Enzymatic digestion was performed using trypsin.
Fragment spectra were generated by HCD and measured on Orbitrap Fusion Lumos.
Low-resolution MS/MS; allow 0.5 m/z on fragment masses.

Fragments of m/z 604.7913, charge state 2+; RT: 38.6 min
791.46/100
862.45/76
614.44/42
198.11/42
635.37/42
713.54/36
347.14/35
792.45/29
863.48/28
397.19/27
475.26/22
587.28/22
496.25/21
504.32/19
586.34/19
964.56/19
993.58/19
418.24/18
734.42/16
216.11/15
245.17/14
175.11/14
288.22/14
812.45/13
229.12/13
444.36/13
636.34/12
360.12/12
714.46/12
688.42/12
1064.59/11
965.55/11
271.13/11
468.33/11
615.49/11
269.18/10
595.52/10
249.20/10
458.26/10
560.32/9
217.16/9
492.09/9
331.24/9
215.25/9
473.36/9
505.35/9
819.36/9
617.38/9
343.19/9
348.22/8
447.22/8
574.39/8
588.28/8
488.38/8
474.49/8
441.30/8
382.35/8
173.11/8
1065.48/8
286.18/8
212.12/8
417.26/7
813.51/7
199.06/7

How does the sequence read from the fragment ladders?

The precursor is at m/z 604.7913, its charge is 2+, and its neutral mass is 1207.568 Da.

y series, reading in from the C-terminus, initial value water plus a proton (19.018):
y1 175.11: +156.09 = R
y2 288.22: +113.11 = L/I
y3 417.26: +129.04 = E
y4 504.32: +87.06 = S
y5 635.37: +131.05 = M
y6 734.42: +99.05 = V
y7 791.46: +57.04 = G
y8 862.45: +70.99 = A
y9 993.58: +131.13 = M
y10 1064.59: +71.01 = A
From the final y ion to the whole peptide (MH+): 143.99 = a gap consistent with G + S

b series (read from the N-terminus; start 1.007, a proton):
b2 216.11: +215.10 = a gap consistent with K/Q + S, or N + T
b3 347.14: +131.03 = M
b4 418.24: +71.10 = A
b5 475.26: +57.02 = G
b6 574.39: +99.13 = V

Reading, N- to C-terminus: {143.99}AMAGVMSELR (unresolved stretches are given as masses). L stands for leucine or isoleucine, which have the same mass.

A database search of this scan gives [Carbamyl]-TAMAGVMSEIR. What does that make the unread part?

- [Carbamyl]-T: calculated 144.053, observed 143.99
Total: 1207.569 Da calculated, 1207.568 Da from the precursor.

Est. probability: 0.90
Fragment assignments: 175.11 y1 +R, 288.22 y2 +I, 417.26 y3 +E, 504.32 y4 +S, 635.37 y5 +M, 734.42 y6 +V, 791.46 y7 +G, 862.45 y8 +A, 993.58 y9 +M, 1064.59 y10 +A, 216.11 b2 +[Carbamyl]-TA, 347.14 b3 +M, 418.24 b4 +A, 475.26 b5 +G, 574.39 b6 +V, 617.38 y5-H2O, 488.38 y9-H2O++, 198.11 b2-H2O, 447.22 a5, 505.35 y4 isotope, 636.34 y5 isotope, 863.48 y8 isotope, 1065.48 y10 isotope